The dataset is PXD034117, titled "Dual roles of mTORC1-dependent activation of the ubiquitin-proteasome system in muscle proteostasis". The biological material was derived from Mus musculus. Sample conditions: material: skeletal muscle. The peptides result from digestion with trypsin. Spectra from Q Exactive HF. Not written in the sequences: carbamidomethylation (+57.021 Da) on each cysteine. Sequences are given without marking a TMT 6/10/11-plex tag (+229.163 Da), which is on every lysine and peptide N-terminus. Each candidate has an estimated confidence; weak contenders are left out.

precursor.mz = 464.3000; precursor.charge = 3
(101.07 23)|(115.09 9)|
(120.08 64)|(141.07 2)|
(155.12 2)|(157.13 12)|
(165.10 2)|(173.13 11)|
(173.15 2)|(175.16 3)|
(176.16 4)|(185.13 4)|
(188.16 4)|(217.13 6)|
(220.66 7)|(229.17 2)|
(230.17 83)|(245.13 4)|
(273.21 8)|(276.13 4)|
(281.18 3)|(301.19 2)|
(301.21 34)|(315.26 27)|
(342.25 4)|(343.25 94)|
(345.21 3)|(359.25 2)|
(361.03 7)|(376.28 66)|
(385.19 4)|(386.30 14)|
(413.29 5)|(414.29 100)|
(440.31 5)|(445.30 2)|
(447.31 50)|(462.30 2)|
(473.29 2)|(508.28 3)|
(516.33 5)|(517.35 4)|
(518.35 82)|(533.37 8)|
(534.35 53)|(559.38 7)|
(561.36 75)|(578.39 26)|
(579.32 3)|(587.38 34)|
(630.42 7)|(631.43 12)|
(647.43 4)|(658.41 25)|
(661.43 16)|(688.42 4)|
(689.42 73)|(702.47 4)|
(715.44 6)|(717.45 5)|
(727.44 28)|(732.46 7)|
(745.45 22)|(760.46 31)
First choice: AIFQAIAAK, confident
Chemical formula: C60[13C]8H113N13[15N]2O15; Monoisotopic mass: 1389.8750 Da; Bond coverage: 8 of 8; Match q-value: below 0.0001; Order taken from the database: none
Interpreted peaks:
376.28	y1
447.31	y2
518.35	y3
631.43	y4
702.47	y5
301.21	b1
414.29	b2
561.36	b3
689.42	b4
760.46	b5
359.25	y1-NH3
273.21	a1
386.30	a2
533.37	a3
661.43	a4
732.46	a5
157.13	int(AI-CO)
185.13	int(AI)
276.13	int(FQ)
101.07	imm. Q
120.08	imm. F
230.17	tag ion